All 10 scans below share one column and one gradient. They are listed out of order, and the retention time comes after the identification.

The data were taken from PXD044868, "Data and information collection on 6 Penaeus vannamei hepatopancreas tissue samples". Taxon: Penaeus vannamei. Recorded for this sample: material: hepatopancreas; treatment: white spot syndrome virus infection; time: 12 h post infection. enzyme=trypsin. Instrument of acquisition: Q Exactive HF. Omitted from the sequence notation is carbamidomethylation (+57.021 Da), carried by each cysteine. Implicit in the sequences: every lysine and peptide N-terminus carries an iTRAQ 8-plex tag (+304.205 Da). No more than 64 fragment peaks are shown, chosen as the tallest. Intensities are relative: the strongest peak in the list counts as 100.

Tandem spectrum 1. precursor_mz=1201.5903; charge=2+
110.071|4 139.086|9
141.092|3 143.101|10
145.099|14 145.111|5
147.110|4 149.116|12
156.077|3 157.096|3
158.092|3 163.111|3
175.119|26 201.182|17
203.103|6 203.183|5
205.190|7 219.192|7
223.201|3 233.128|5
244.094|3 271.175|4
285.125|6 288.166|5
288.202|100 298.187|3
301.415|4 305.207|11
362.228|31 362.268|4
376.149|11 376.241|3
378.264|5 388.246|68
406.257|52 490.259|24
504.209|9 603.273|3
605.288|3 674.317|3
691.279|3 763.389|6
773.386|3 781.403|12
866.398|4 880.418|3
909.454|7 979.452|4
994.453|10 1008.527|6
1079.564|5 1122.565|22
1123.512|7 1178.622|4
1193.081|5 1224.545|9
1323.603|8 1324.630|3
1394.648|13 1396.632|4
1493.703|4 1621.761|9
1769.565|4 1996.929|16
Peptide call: TPYDQVAVTENFQDSDIR
Confidence: 99%
Could also be: nothing close
Fragment assignments: y1 175.12, y2 288.20, y4 490.26, y5 605.29, y7 880.42, y8 994.45, y9 1123.51, y10 1224.55, y11 1323.60, y12 1394.65, y13 1493.70, y14 1621.76, y17 1996.93, b1 406.26, b4 781.40, b5 909.45, b6 1008.53, b7 1079.56, b8 1178.62, y1-NH3 158.09, y2-NH3 271.18, b4-H2O 763.39, a1 378.26, precursor-NH3(2+) 1193.08, int DQ 244.09, int PYD 376.15, int PYDQ 504.21, int PYDQV 603.27, int PYDQVA 674.32
Retention time: 41.8 min

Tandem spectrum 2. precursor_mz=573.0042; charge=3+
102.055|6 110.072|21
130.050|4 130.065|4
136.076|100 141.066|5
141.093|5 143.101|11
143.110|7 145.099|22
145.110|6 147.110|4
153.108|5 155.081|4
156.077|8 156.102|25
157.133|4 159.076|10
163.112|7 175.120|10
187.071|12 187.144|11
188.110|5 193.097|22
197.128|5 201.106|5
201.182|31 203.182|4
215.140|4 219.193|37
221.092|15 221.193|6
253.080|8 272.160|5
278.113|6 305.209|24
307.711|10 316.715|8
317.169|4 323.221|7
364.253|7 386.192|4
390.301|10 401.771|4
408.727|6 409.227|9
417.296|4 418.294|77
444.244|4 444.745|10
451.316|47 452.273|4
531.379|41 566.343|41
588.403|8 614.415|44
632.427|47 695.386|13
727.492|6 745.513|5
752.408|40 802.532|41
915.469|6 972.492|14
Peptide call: IITIGYGEDK
Confidence: 99%
Could also be: nothing close
Fragment assignments: y1 451.32, y2 566.34, y3 695.39, y4 752.41, y5 915.47, y6 972.49, b1 418.29, b2 531.38, b3 632.43, b4 745.51, b5 802.53, b3-H2O 614.42, a1 390.30, int GE-CO 159.08, int GE 187.07, int IT-CO 187.14, int GY-CO 193.10, int IT-H2O 197.13, int IT 215.14, int GY 221.09, int TIG 272.16, int GYG 278.11, immonium E 102.06, immonium Y 136.08, whole tag 305.21
Retention time: 41.5 min

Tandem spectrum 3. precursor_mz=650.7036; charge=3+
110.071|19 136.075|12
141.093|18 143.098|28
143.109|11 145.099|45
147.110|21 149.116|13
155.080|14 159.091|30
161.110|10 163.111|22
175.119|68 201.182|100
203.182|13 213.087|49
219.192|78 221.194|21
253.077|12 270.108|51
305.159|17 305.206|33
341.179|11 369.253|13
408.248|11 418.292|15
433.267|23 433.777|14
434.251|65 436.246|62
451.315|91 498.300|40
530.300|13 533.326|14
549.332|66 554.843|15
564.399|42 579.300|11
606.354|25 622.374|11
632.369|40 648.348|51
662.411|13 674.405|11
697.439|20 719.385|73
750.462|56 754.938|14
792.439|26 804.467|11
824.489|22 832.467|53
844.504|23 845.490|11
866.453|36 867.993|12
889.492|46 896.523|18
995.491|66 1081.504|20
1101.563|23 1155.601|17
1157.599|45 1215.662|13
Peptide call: EVDALGPDVGELK
Confidence: 99%
Could also be: nothing close
Fragment assignments: y1 451.32, y2 564.40, y4 750.46, b1 434.25, b2 533.33, b3 648.35, b4 719.39, b5 832.47, b6 889.49, b8 1101.56, int GPD 270.11
Retention time: 41.8 min

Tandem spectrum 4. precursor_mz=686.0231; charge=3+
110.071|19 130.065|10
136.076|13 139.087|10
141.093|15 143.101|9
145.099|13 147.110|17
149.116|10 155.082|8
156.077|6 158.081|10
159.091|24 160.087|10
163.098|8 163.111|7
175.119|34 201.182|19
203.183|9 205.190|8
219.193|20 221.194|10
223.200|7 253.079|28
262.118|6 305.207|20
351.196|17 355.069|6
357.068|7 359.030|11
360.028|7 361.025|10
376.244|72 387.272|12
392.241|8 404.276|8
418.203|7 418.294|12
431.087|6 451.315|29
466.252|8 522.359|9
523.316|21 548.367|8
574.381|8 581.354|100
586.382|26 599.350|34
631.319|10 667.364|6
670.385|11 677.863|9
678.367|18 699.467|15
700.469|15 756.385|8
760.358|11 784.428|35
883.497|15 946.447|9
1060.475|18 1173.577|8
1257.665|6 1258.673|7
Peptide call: AFFNVINWENVNER
Confidence: 99%
Could also be: nothing close
Fragment assignments: y1 175.12, y3 418.20, y5 631.32, y6 760.36, y7 946.45, y8 1060.48, y9 1173.58, b1 376.24, b2 523.32, b3 670.39, b4 784.43, b5 883.50, immonium W 159.09
Retention time: 54.6 min

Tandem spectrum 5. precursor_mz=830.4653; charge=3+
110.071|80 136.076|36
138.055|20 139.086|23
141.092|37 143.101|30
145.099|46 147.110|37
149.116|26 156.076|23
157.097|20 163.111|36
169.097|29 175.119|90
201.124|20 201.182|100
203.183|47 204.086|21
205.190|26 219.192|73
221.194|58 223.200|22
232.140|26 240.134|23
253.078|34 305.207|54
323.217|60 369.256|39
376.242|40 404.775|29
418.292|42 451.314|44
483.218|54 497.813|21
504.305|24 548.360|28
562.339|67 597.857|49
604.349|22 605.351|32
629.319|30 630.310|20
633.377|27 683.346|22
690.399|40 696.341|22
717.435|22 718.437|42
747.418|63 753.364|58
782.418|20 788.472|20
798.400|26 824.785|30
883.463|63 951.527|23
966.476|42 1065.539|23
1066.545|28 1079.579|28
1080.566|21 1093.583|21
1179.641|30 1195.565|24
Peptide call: KAWEAANNITVEELHR
Confidence: 99%
Could also be: nothing close
Fragment assignments: y1 175.12, y5 683.35, y6 782.42, y7 883.46, b1(2+) 369.26, b2(2+) 404.78, b3(2+) 497.81, b4(2+) 562.34, b5(2+) 597.86, b6(2+) 633.38, b7(2+) 690.40, b8(2+) 747.42, precursor-NH3(3+) 824.79, immonium H 110.07
Retention time: 39.6 min

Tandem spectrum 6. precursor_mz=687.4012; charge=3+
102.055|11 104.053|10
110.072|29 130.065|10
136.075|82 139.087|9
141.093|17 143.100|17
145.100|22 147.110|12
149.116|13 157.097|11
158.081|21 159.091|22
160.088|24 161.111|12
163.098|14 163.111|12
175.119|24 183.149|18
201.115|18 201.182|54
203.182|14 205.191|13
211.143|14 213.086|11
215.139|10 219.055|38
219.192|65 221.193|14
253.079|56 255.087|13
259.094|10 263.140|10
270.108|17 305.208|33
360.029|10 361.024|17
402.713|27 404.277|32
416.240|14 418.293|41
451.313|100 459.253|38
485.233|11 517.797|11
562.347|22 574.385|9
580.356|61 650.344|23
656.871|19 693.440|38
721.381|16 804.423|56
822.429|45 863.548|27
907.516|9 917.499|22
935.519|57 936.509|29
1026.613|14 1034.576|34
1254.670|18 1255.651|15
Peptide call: VMDATLVYGILEK
Confidence: 99%
Could also be: nothing close
Fragment assignments: y1 451.31, y2 580.36, y3 693.44, y5 863.55, y6 1026.61, b1 404.28, b3 650.34, b4 721.38, b5 822.43, b6 935.52, b7 1034.58, b9 1254.67, y2-H2O 562.35, b5-H2O 804.42, b6-H2O 917.50, a6 907.52, int TL 215.14, immonium E 102.06, immonium M 104.05, immonium Y 136.08, whole tag 305.21
Retention time: 55.3 min

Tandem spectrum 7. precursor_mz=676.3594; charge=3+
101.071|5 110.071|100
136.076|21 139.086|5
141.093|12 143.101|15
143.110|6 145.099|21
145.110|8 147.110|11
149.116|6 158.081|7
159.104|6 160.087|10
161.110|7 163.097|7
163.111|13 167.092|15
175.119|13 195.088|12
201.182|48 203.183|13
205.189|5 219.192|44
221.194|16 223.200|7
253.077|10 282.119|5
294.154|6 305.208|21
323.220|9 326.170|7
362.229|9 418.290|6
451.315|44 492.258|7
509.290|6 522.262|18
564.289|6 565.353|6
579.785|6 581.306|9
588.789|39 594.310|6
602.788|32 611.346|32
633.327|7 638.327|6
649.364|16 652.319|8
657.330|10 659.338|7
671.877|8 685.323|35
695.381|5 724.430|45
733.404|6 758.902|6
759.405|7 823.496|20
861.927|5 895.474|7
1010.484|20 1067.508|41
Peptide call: GCYPLDGHVLCK
Confidence: 99%
Could also be: nothing close
Fragment assignments: y1 451.32, y2 611.35, y3 724.43, y4 823.50, y6(2+) 509.29, y9(2+) 671.88, b1 362.23, b2 522.26, b3 685.32, b6 1010.48, b7 1067.51, b8(2+) 602.79, b9(2+) 652.32, a3 657.33, int GH-CO 167.09, int GH 195.09, int GHV 294.15, int PLD 326.17, immonium H 110.07, immonium Y 136.08, whole tag 305.21
Retention time: 35.0 min

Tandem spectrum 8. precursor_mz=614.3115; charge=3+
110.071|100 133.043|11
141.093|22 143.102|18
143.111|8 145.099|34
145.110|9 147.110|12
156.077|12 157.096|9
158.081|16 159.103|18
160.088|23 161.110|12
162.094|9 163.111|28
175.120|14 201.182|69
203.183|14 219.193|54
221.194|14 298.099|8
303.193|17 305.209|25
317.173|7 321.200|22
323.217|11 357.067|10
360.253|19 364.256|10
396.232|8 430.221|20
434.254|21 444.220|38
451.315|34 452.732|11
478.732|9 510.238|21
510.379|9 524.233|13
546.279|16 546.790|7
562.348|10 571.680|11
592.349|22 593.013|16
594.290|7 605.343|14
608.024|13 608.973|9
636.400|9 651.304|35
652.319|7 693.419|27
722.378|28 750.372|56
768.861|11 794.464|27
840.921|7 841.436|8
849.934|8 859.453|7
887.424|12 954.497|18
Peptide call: ECGVHCTGGQK
Confidence: 99%
Could also be: nothing close
Fragment assignments: y1 451.32, y3 636.40, y4 693.42, y5 794.46, y6 954.50, y7(2+) 546.28, b1 434.25, b2 594.29, b3 651.30, b4 750.37, b5 887.42, b5(2+) 444.22, b6(2+) 524.23, y2-NH3 562.35, a4 722.38, immonium H 110.07, immonium C(cam) 133.04, whole tag 305.21
Retention time: 15.9 min

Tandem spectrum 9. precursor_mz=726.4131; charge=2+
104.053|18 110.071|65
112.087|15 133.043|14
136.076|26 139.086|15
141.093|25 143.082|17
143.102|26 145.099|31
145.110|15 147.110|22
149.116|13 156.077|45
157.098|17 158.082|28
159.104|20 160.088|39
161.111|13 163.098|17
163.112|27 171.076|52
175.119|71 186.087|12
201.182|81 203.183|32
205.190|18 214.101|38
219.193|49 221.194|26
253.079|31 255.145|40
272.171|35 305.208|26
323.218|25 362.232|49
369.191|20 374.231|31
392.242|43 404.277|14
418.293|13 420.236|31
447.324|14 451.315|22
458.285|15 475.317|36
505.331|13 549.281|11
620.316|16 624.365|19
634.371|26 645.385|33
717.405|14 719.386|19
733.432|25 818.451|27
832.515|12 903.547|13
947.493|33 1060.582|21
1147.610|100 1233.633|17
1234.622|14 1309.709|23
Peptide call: SIEVVAYNPR
Confidence: 99%
Could also be: nothing close
Fragment assignments: y1 175.12, y2 272.17, y4 549.28, y5 620.32, y6 719.39, y7 818.45, y8 947.49, y9 1060.58, b1 392.24, b2 505.33, b3 634.37, b4 733.43, b5 832.52, b6 903.55, y2-NH3 255.15, y3-NH3 369.19, precursor-H2O(2+) 717.41, immonium R-NH3 112.09, immonium Y 136.08
Retention time: 34.5 min

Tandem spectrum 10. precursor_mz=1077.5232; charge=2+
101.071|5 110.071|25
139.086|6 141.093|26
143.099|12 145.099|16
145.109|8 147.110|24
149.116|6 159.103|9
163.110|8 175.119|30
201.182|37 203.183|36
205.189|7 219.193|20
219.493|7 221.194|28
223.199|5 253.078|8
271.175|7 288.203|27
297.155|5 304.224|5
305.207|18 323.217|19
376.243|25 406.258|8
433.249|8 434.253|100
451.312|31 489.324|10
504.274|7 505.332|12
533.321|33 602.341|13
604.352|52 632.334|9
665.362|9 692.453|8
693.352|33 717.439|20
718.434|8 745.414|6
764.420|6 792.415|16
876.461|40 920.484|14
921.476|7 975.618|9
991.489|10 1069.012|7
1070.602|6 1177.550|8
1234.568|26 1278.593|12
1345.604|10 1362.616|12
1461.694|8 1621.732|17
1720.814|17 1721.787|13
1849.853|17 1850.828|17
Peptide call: EVCVQGGEDMLQSEIR
Confidence: 99%
Could also be: nothing close
Fragment assignments: y1 175.12, y2 288.20, y4 504.27, y5 632.33, y6 745.41, y7 876.46, y8 991.49, y10 1177.55, y11 1234.57, y12 1362.62, y13 1461.69, y14 1621.73, y15 1720.81, b1 434.25, b2 533.32, b3 693.35, b4 792.42, b5 920.48, b9 1278.59, y2-NH3 271.18, y12-NH3 1345.60, b14-NH3 1849.85, a1 406.26, a2 505.33, a3 665.36, precursor-NH3(2+) 1069.01, immonium Q 101.07
Retention time: 42.8 min